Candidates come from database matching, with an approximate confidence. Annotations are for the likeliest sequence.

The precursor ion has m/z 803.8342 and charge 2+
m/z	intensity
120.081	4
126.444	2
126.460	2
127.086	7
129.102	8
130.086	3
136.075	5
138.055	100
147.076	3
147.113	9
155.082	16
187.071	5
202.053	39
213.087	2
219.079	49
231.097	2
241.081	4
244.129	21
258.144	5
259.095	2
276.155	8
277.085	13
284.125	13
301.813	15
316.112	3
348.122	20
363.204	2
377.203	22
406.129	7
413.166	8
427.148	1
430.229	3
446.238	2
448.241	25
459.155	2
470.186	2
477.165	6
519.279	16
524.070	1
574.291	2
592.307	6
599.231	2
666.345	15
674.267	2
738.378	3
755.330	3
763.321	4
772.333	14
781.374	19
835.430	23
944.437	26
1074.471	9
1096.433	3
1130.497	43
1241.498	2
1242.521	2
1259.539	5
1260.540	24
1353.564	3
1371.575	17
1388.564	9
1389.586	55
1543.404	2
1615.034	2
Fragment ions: y1 (147.113); y2 (276.155); y3 (377.203); y4 (448.241); y5 (519.279); y6 (666.345); y7 (781.374); y8 (944.437); y10 (1130.497); y11 (1259.539); b2 (219.079); b3 (348.122); b4 (477.165); y1-H2O (129.102); y1-NH3 (130.086); y2-H2O (258.144); y4-H2O (430.229); y11-NH3 (1242.521); b2-CH4SO (155.082); b3-CH4SO (284.125); b4-CH4SO (413.166); b4-H2O (459.155); b5-CH4SO (470.186); b6-CH4SO (599.231); internal-EG (187.071); internal-TE-H2O (213.087); internal-TE (231.097); internal-EE-H2O (241.081); internal-AAT (244.129); internal-EE (259.095); internal-M(ox)E (277.085); internal-EEG (316.112); internal-M(ox)EE (406.129); Imm-F (120.081); Imm-Y (136.075)
Likeliest peptide: AM(ox)EEGEYDFAATEK
How sure: high
Formula: C68H99N15O28S
Calculated monoisotopic mass: 1605.6505 Da
Precursor mass error: +2.1 ppm
Explained intensity: 52%
Bonds covered: 11 of 13
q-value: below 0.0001
Protein: PH domain-containing protein (SMACR_01261, A0A8S8ZXG5)
Observed mass: 1605.654 Da

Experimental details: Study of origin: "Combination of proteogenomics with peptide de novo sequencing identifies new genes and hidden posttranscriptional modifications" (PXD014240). The sample analysed here came from Sordaria macrospora. Experimental condition: strain: R19027 (wild type); genotype: wild type; genome: PRJNA391581; material: mycelium; time: 7 days; medium: BMM liquid medium; method: trypsin digestion, pH 8. Proteins were cut into peptides with trypsin.